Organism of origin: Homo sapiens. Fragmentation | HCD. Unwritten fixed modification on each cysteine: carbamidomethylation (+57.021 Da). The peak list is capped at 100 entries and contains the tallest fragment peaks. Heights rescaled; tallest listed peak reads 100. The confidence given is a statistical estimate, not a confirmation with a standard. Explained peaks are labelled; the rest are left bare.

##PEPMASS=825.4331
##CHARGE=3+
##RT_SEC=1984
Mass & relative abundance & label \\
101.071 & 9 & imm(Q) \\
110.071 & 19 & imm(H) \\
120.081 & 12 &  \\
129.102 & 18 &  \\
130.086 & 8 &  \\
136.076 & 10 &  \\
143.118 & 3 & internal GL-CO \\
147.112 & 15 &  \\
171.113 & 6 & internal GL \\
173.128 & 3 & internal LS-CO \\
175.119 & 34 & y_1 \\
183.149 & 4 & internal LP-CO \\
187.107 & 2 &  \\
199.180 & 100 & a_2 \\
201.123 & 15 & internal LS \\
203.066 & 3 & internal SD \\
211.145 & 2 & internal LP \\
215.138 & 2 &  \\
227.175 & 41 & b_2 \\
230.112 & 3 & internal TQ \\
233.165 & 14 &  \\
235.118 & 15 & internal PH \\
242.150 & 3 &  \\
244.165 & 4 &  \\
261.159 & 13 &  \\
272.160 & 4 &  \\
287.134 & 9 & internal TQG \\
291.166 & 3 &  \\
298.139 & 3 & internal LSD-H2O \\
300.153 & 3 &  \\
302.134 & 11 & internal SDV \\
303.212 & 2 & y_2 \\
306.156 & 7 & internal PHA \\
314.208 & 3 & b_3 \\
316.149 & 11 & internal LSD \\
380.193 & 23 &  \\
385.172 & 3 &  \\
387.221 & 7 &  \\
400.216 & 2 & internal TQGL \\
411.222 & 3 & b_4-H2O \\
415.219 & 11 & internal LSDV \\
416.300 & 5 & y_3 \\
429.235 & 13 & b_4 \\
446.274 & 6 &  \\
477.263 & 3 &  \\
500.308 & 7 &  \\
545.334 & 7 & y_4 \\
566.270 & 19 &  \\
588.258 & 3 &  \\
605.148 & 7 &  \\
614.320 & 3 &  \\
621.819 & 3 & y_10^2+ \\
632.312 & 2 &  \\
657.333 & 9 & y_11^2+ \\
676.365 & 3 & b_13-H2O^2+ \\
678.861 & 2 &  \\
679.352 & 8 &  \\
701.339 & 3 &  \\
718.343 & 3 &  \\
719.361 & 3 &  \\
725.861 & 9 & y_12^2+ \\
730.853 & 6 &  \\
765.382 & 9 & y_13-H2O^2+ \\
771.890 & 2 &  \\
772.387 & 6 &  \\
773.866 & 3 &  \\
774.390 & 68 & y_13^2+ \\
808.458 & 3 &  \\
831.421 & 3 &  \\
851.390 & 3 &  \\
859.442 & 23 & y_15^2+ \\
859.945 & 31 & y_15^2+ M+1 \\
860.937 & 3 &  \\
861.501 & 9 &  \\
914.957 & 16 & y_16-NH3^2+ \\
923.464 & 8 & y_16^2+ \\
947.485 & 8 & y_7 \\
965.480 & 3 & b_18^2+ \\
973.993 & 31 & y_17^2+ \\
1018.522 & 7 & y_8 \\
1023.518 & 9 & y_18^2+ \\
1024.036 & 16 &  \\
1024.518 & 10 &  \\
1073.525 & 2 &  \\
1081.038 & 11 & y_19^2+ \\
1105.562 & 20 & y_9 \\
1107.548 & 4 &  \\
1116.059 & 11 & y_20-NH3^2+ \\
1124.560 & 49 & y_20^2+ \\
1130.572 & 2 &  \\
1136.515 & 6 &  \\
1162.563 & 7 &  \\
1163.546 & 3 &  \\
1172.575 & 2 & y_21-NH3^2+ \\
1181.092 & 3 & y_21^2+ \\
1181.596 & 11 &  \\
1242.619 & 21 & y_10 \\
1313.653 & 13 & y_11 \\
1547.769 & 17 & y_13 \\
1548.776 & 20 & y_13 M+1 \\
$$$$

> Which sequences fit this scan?
ILSDVTQGLPHAHSACLEELKR
Assignment confidence: almost certain, 99%
Close rivals: nothing close

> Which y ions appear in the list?
y1, y2, y3, y4, y7, y8, y9, y10, y11, y12, y13, y15, y16, y17, y18, y19, y20 and y21.

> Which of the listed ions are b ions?
b2, b3, b4 and b18.

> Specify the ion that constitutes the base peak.
Ion a_2 is the peak at m/z 199.180: the first 2 residues (IL), charge 1+, minus CO.